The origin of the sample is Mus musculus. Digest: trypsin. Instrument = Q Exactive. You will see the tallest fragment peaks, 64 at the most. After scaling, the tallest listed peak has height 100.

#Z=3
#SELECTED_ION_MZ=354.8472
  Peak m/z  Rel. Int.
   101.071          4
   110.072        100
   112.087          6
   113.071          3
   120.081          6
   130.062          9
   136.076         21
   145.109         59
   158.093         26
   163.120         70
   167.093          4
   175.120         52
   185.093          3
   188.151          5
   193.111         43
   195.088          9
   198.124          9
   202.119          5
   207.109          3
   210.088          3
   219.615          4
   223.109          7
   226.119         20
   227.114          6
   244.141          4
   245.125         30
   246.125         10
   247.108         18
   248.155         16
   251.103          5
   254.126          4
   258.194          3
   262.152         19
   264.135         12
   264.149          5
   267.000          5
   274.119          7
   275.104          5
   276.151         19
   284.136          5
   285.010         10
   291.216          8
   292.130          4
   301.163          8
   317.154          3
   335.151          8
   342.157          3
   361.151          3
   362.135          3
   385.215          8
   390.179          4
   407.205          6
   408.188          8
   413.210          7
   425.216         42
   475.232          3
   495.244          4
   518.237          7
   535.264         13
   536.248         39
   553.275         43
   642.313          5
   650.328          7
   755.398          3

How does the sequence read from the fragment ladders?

Precursor m/z 354.8472, charge 3+, neutral mass 1061.520 Da.

Starting from water plus a proton (19.018), the y series reads from the C-terminus:
y1 175.120: +156.102 = R
y2 262.152: +87.032 = S
y3 425.216: +163.064 = Y
y4 553.275: +128.059 = Q
y5 650.328: +97.053 = P
Remainder from the last y ion to MH+: 412.20 = a gap (could be H + M, after taking off the terminal +144.10, in either order)

b series from the N-terminal end, starting value H+ (1.007):
b1 276.151: +275.144 = M with the terminal +144.10
b2 413.210: +137.059 = H

Matched peptide: [+144.1021]-MHPQYSR. Calculated mass: 1061.520 Da.

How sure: 99%
Fragment matches:
y1	175.120
y2	262.152
y3	425.216
y4	553.275
y5	650.328
b1	276.151
b2	413.210
b2²⁺	207.109
y1-NH3	158.093
y2-H2O	244.141
y2-NH3	245.125
y3-H2O	407.205
y3-NH3	408.188
y4-H2O	535.264
y4-NH3	536.248
y5-NH3²⁺	317.154
a1	248.155
a2	385.215
int PQ-CO	198.124
int YS-CO	223.109
int PQ	226.119
int YS	251.103
int QY-CO	264.135
int QY	292.130
Imm-Q	101.071
Imm-H	110.072
Imm-R-NH3	112.087
Imm-Y	136.076
intact tag	145.109